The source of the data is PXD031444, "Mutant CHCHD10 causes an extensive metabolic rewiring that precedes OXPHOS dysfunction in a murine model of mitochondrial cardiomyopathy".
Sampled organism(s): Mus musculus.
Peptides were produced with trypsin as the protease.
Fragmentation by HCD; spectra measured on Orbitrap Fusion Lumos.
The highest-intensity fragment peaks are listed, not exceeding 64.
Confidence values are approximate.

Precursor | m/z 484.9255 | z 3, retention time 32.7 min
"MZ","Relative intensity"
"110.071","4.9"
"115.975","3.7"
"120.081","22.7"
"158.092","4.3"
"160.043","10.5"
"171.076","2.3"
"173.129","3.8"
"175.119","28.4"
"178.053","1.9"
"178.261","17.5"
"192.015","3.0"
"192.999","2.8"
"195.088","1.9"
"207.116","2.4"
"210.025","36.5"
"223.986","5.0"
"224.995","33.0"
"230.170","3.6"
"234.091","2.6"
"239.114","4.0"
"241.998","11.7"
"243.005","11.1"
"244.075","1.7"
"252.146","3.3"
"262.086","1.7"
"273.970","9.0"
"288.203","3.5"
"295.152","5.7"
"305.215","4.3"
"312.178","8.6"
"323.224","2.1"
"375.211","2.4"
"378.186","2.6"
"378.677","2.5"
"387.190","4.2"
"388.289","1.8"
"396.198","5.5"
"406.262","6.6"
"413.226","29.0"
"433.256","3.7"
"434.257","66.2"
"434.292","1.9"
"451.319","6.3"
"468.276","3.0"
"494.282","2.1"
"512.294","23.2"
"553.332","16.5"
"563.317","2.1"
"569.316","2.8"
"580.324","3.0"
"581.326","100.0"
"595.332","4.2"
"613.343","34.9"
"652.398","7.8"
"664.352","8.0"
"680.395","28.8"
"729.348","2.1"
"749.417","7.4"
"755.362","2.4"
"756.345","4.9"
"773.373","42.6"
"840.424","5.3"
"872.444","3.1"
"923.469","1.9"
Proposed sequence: (+304.21)-EFVC(+57.02)TVTHR
Estimated probability: 99%
Mods: a TMTpro tag on the N-terminus and carbamidomethylation on C4; Calculated monoisotopic mass: 1451.7516 Da; Precursor error: +2.1 ppm; Intensity explained: 70%; Bond coverage: 8 of 8; Protein: Immunoglobulin heavy constant mu (Ighm, P01872); Protein positions: 301-309; Measured neutral mass: 1451.755 Da; Order not shown by the fragments: none
Peak annotations: {"y(1) +R": 175.119, "y(2) +H": 312.178, "y(3) +T": 413.226, "y(3)++": 207.116, "y(4) +V": 512.294, "y(5) +T": 613.343, "y(6) +C(+57.02)": 773.373, "y(6)++": 387.190, "y(7) +V": 872.444, "b(1) +(+304.21)-E": 434.257, "b(2) +F": 581.326, "b(3) +V": 680.395, "b(4) +C(+57.02)": 840.424, "y(1)-NH3": 158.092, "y(2)-NH3": 295.152, "y(3)-NH3": 396.198, "y(4)-H2O": 494.282, "y(5)-H2O": 595.332, "y(6)-H2O": 755.362, "y(6)-NH3": 756.345, "y(6)-H2O++": 378.186, "y(6)-NH3++": 378.677, "b(2)-H2O": 563.317, "b(5)-H2O": 923.469, "a(1)": 406.262, "a(2)": 553.332, "a(3)": 652.398, "internal-C(+57.02)T-CO": 234.091, "internal-TH": 239.114, "internal-C(+57.02)T-H2O": 244.075, "internal-C(+57.02)T": 262.086, "immonium H": 110.071, "immonium F": 120.081, "intact tag": 305.215}